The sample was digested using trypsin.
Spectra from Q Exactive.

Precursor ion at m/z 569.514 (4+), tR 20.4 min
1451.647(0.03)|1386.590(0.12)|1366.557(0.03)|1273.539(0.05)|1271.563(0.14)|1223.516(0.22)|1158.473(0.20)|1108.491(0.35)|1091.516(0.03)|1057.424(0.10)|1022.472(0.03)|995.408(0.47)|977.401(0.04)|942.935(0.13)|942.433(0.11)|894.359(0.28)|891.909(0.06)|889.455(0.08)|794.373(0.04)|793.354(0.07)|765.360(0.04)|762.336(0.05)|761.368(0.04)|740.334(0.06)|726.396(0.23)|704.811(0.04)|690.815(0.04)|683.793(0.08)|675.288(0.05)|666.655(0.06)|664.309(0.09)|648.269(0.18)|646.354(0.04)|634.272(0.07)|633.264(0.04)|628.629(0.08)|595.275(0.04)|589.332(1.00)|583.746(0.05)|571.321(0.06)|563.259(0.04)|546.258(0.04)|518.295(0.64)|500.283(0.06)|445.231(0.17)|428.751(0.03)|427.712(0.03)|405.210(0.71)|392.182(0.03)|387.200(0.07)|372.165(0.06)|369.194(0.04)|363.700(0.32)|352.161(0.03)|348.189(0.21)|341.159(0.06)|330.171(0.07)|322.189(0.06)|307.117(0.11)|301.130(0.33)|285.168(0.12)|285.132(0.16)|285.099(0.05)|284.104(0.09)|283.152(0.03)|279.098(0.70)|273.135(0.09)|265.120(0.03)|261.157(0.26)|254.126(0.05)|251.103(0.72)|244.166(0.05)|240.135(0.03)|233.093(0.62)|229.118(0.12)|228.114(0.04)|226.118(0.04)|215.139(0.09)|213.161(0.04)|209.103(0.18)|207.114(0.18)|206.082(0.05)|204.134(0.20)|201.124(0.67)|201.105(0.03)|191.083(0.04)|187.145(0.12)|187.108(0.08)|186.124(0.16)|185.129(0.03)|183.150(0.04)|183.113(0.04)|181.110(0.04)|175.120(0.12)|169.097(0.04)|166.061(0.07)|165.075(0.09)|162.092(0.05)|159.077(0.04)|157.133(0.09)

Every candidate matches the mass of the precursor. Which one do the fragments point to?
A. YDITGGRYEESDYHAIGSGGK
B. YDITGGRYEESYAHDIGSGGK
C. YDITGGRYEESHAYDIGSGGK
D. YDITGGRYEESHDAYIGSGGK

Answer: A (YDITGGRYEESDYHAIGSGGK). b and y ion matches: 19 for A, 13 for B, 15 for C and 15 for D.

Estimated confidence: 99%
Annotated peaks:
157.133	internal AI-CO
159.077	internal TG
181.110	internal HA-CO
185.129	internal AI
186.124	y2-H2O
187.108	y2-NH3
187.145	internal IT-CO
201.124	internal DI-CO
204.134	y2
209.103	internal HA
215.139	internal IT
229.118	internal DI
251.103	a2
261.157	y3
273.135	internal YH-CO
279.098	b2
301.130	internal YH
322.189	internal HAI
348.189	y4
363.700	y8++
387.200	y5-H2O
392.182	b3
405.210	y5
445.231	y9++
500.283	y6-H2O
518.295	y6
546.258	y11++
571.321	y7-H2O
589.332	y7
628.629	y18+++
726.396	y8
889.455	y9
891.909	y17++
942.433	y18++
942.935	y18++ iso1
1091.516	y11
1271.563	b11
1386.590	b12